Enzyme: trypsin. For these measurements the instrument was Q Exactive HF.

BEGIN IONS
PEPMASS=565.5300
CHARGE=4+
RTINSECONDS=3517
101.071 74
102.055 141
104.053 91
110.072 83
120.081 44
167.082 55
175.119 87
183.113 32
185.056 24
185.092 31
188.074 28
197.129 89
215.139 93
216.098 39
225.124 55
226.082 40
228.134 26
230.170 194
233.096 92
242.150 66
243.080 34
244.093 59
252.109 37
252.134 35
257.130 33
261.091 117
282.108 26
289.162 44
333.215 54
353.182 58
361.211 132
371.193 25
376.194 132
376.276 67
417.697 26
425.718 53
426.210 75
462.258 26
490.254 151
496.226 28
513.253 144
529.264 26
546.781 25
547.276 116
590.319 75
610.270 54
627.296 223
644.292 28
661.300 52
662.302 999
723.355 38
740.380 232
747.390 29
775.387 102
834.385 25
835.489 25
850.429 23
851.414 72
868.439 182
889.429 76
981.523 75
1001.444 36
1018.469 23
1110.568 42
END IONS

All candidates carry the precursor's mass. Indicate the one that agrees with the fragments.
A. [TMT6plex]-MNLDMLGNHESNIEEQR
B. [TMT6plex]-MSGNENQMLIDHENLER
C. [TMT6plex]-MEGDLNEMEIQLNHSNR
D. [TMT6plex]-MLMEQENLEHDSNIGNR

Choose C, [TMT6plex]-MEGDLNEMEIQLNHSNR.

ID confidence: probable, 90%
Annotation:
175.119	y1
289.162	y2
376.194	y3
513.253	y4
257.130	y4++
627.296	y5
740.380	y6
868.439	y7
981.523	y8
1110.568	y9
361.211	b1
490.254	b2
547.276	b3
662.302	b4
775.387	b5
889.429	b6
1018.469	b7
496.226	y4-NH3
610.270	y5-NH3
723.355	y6-NH3
850.429	y7-H2O
851.414	y7-NH3
425.718	y7-H2O++
426.210	y7-NH3++
546.781	y9-H2O++
529.264	b3-H2O
644.292	b4-H2O
1001.444	b7-NH3
333.215	a1
462.258	a2
747.390	a5
216.098	NE-CO internal
226.082	NE-H2O internal
228.134	LN internal
233.096	EM-CO internal
242.150	IQ internal
243.080	EM-H2O internal
244.093	NE internal
252.109	NH internal
261.091	EM internal
353.182	EIQ-H2O internal
371.193	EIQ internal
101.071	immonium Q
102.055	immonium E
104.053	immonium M
110.072	immonium H
230.170	whole tag